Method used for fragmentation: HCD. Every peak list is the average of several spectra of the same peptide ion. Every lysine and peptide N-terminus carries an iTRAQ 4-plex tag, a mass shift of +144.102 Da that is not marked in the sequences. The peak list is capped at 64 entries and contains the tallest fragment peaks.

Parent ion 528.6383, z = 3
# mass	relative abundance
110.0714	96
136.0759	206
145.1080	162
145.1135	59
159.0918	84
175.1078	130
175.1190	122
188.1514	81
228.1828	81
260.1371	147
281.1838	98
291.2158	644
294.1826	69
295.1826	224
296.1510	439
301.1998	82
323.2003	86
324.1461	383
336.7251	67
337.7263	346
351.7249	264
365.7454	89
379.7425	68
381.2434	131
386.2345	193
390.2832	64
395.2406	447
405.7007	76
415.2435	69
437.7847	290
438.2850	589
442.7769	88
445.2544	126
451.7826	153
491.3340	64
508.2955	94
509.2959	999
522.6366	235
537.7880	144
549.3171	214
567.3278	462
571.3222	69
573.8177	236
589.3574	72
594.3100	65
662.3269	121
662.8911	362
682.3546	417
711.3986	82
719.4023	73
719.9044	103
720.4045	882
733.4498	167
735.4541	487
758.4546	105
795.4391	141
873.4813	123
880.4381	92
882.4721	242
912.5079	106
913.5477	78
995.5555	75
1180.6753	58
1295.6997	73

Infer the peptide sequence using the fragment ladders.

With m/z 528.6383 and charge 3+, the precursor has a neutral mass of 1582.893 Da.

y ions: C-terminus first, starting mass water plus a proton (19.018):
y1 291.2158: +272.1980 = K(+144.10)
y2 438.2850: +147.0692 = F
y3 567.3278: +129.0428 = E
y4 682.3546: +115.0268 = D
y5 795.4391: +113.0845 = L/I
y6 882.4721: +87.0330 = S
y7 995.5555: +113.0834 = L/I
The gap from the last y ion to the whole peptide (MH+) is 588.34, which corresponds to an open gap

With a proton (1.007) as the starting point, the b ladder from the N-terminus reads:
b1 260.1371: +259.1298 = D with the terminal +144.10
b3 589.3574: +329.2203 = possibly G + K(+144.10)

From these steps alone: D{329.2203}LSLDEFK. Mass does not tell L from I, so L stands for either.

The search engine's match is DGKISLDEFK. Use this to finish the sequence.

GK[+144.1021] weighs 329.218, for the gap of 329.2203.
Whole peptide: calculated 1582.893 Da, measured 1582.893.

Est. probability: 0.99
Interpreted peaks: tag ion at 145.11; b1 at 260.14; y1 at 291.22; b3++ at 295.18; b4++ at 351.72; b5-H2O++ at 386.23; b5++ at 395.24; y2 at 438.29; b6-H2O++ at 442.78; b6++ at 451.78; b7++ at 509.30; prec-H2O+++ at 522.64; y3-H2O at 549.32; y3 at 567.33; b8++ at 573.82; b3 at 589.36; y9++ at 662.89; y4 at 682.35; y5 at 795.44; y6 at 882.47; y7 at 995.56